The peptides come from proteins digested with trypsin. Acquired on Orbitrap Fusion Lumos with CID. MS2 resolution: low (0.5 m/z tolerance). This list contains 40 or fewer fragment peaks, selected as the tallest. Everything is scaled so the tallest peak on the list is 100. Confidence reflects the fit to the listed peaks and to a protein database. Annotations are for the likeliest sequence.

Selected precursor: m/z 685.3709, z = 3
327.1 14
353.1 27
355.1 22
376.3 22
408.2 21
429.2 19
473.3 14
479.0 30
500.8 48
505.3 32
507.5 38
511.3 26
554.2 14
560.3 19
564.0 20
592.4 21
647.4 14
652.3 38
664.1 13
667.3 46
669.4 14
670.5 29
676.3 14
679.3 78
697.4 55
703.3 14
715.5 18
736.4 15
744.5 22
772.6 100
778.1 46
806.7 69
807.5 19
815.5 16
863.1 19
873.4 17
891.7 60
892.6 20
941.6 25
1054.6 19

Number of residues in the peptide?
Length: 15 residues.

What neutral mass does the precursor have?
Taking the proton mass 1.00728 off the m/z and then multiplying by 3 gives 2053.091 Da.

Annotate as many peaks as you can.
y1 at 376.3 | y2 at 505.3 | y3 at 652.3 | y4 at 815.5 | y4++ at 408.2 | y6++ at 500.8 | y10++ at 772.6 | b5 at 511.3 | b6 at 697.4 | b8 at 941.6 | b9 at 1054.6 | a6 at 669.4

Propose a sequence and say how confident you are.
IVAQVWPFLGQYM[Oxidation]EK[TMT6plex]
Match probability: 0.99

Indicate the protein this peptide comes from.
Extended synaptotagmin-1 (ESYT1, Q9BSJ8), residues 145 to 159.

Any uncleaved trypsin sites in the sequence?
None were missed.

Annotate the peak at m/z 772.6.
You are looking at y10++ at m/z 772.6, which corresponds to the last 10 residues (WPFLGQYMEK), charge 2+.